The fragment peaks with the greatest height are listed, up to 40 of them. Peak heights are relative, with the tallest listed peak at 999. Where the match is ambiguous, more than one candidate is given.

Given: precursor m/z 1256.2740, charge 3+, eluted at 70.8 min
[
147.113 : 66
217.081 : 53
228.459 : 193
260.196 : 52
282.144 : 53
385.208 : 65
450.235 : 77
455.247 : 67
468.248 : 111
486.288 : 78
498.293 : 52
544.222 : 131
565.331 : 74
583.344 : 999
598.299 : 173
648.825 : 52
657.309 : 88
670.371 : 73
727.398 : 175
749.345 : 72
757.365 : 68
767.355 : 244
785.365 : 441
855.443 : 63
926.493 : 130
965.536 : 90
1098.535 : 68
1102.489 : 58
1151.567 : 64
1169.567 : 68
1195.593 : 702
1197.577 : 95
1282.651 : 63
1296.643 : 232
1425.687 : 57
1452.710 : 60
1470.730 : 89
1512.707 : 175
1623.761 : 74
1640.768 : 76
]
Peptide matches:
#1 TDTPPSSVPTSVISTPSTEEIQSETPGDAQGSPPELK (prob. 0.99)
Mods: none | Chemical formula: C159H256N40O65 | Precursor error: +1.2 ppm | Share of listed intensity explained: 86% | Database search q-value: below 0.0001 | Source protein: Chromatin assembly factor 1 subunit B (CHAF1B, Q13112) | Neutral mass: 3765.800 Da
Matched peaks: 147.11 y1, 260.20 y2, 486.29 y4, 583.34 y5, 670.37 y6, 727.40 y7, 926.49 y9, 1098.54 y11, 1195.59 y12, 598.30 y12++, 1296.64 y13, 648.83 y13++, 1425.69 y14, 1512.71 y15, 1640.77 y16, 217.08 b2, 785.37 b8, 1169.57 b12, 1282.65 b13, 1470.73 b15, 565.33 y5-H2O, 1623.76 y16-NH3, 767.36 b8-H2O, 1151.57 b12-H2O, 1452.71 b15-H2O, 282.14 int. PPS, 385.21 int. SVPT, 468.25 int. PPSSV, 498.29 int. PTSVI, 544.22 int. PSTEE, 657.31 int. PSTEEI

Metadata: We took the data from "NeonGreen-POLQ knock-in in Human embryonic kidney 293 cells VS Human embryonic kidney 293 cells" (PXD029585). The sample material stems from Homo sapiens. Recorded for this sample: strain: HEK-293T; material: nuclear extract; extract: mNeonGreen-Trap immunoprecipitation. Proteolysis: trypsin. The peptide ions were fragmented by HCD; the mass spectrometer was Orbitrap Exploris 480.